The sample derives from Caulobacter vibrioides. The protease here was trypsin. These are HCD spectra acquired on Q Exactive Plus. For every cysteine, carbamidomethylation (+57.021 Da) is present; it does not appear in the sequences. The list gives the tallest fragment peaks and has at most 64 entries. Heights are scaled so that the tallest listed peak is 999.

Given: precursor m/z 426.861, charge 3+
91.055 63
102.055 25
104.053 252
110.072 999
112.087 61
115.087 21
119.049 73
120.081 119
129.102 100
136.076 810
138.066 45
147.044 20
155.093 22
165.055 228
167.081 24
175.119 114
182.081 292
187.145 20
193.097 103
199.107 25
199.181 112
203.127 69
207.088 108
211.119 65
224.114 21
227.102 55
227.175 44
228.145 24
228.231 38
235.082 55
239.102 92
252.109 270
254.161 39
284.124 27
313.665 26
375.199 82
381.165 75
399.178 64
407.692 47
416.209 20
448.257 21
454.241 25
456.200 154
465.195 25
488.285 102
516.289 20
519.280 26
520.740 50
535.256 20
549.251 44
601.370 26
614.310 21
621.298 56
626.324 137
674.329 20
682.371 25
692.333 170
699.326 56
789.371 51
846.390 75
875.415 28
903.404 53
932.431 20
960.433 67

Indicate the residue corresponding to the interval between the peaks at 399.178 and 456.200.
The gap amounts to 57.022; the matching residue is glycine (G) at residue mass 57.021.

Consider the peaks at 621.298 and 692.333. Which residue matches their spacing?
Observed 71.035, residue mass 71.037, matched to alanine (A).

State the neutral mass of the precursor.
From (m/z − 1.00728) × 3 we get 1277.561 Da.

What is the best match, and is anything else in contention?
HNFGMARPEGY
Reliability: 99%

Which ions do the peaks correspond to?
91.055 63 ?
102.055 25 immonium E
104.053 252 immonium M
110.072 999 immonium H
112.087 61 immonium R-NH3
115.087 21 ?
119.049 73 ?
120.081 119 immonium F
129.102 100 ?
136.076 810 immonium Y
138.066 45 ?
147.044 20 ?
155.093 22 ?
165.055 228 ?
167.081 24 ?
175.119 114 ?
182.081 292 y1
187.145 20 ?
193.097 103 ?
199.107 25 internal PE-CO
199.181 112 ?
203.127 69 ?
207.088 108 ?
211.119 65 ?
224.114 21 a2
227.102 55 internal PE
227.175 44 ?
228.145 24 internal AR
228.231 38 ?
235.082 55 b2-NH3
239.102 92 y2
252.109 270 b2
254.161 39 internal RP
284.124 27 internal PEG
313.665 26 ?
375.199 82 ?
381.165 75 b3-H2O
399.178 64 b3
407.692 47 b7++
416.209 20 internal GMAR
448.257 21 ?
454.241 25 internal ARPE
456.200 154 b4
465.195 25 y4
488.285 102 ?
516.289 20 ?
519.280 26 ?
520.740 50 b9++
535.256 20 ?
549.251 44 b10++
601.370 26 ?
614.310 21 ?
621.298 56 y5
626.324 137 ?
674.329 20 y6-H2O
682.371 25 ?
692.333 170 y6
699.326 56 ?
789.371 51 ?
846.390 75 ?
875.415 28 ?
903.404 53 ?
932.431 20 ?
960.433 67 ?

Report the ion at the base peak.
m/z 110.072, ion immonium H, the immonium ion of histidine.

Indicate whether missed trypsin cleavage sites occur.
Count: 0.

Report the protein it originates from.
Acetyl-coenzyme A carboxylase carboxyl transferase subunit alpha (accA, B8H2N7), residues 128 to 138.

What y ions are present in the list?
y1, y2, y4, y5 and y6.